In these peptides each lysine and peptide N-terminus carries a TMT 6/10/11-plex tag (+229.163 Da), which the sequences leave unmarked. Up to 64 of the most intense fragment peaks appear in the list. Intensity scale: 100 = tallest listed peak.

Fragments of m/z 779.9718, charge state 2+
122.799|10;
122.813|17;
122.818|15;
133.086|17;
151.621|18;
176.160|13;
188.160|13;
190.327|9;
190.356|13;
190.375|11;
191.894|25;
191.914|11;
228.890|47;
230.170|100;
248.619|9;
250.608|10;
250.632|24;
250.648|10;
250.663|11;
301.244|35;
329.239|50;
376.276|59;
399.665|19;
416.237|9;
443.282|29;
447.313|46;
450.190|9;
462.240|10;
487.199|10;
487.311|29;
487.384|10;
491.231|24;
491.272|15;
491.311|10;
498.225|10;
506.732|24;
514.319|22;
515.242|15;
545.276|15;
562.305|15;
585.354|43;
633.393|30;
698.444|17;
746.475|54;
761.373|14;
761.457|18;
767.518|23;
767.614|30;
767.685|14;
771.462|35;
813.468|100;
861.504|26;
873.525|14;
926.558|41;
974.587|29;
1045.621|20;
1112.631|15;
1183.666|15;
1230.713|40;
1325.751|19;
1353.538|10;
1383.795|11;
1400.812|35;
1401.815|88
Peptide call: VNAALDLWAK
Estimated confidence: near certain
Runners-up: none in contention
Modifications: only the fixed ones
Formula: C67[13C]8H121N15[15N]2O18
Calculated monoisotopic mass: 1557.9285 Da
Precursor mass error: +0.4 ppm
Intensity explained: 51%
Bonds covered: 9 of 9
Residues whose order the peaks leave open: none
Annotation: 376.276 = y1 | 447.313 = y2 | 633.393 = y3 | 746.475 = y4 | 861.504 = y5 | 974.587 = y6 | 1045.621 = y7 | 1230.713 = y9 | 329.239 = b1 | 443.282 = b2 | 514.319 = b3 | 585.354 = b4 | 698.444 = b5 | 813.468 = b6 | 926.558 = b7 | 1112.631 = b8 | 1183.666 = b9 | 301.244 = a1 | 771.462 = prec-NH3^2+ | 230.170 = whole tag

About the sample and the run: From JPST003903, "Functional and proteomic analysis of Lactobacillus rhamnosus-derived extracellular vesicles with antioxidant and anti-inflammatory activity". Taxonomy: Lacticaseibacillus rhamnosus. Sample details: strain: BS-Pro-8 (KCTC 15876BP); material: bacterial vesicles (extracellular vesicles and cell-derived vesicles, pooled); method: TMT 6-plex, nano-LC C18, Orbitrap Exploris 480; tmt channels: extracellular vesicles and cell-derived vesicles. Proteins were subjected to digestion with trypsin. Peptide fragmentation: HCD.